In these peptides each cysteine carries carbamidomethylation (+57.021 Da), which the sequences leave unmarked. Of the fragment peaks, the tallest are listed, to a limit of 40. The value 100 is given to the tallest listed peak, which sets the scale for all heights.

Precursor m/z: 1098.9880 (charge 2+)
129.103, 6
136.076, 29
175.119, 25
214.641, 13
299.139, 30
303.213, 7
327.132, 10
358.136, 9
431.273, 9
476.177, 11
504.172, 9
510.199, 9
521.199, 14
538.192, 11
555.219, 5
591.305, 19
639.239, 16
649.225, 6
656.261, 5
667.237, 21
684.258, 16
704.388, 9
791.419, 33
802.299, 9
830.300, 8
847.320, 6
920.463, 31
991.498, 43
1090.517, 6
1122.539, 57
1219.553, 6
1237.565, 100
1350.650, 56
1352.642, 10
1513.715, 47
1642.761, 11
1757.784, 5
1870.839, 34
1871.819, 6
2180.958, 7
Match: YYGGNEYIDMAESLCQKR
How sure: very strong
Elemental formula: C94H141N25O32S2; Calculated mass: 2195.9616 Da; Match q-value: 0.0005; Species: Brachypodium distachyon; Measured neutral mass: 2195.961 Da; Order not shown by the fragments: G3-N5
Fragment matches: {"136.076": "Y immonium", "175.119": "y1", "299.139": "a2", "303.213": "y2", "327.132": "b2", "358.136": "int GGNE", "431.273": "y3", "538.192": "b5-NH3", "555.219": "b5", "591.305": "y4", "667.237": "b6-NH3", "684.258": "b6", "704.388": "y5", "791.419": "y6", "830.300": "b7-NH3", "847.320": "b7", "920.463": "y7", "991.498": "y8", "1122.539": "y9", "1219.553": "y10-H2O", "1237.565": "y10", "1350.650": "y11", "1513.715": "y12", "1642.761": "y13", "1870.839": "y16"}

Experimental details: The sample was sourced from Brachypodium distachyon. Conditions of this sample: material: leaf; health: healthy; extract: co-immunoprecipitation eluate, in-gel trypsin digest. Digestion of the proteins employed trypsin. These spectra were measured on Q Exactive HF. These are deconvoluted peaks, so an ion of higher charge, the precursor included, can appear at its 1+ m/z.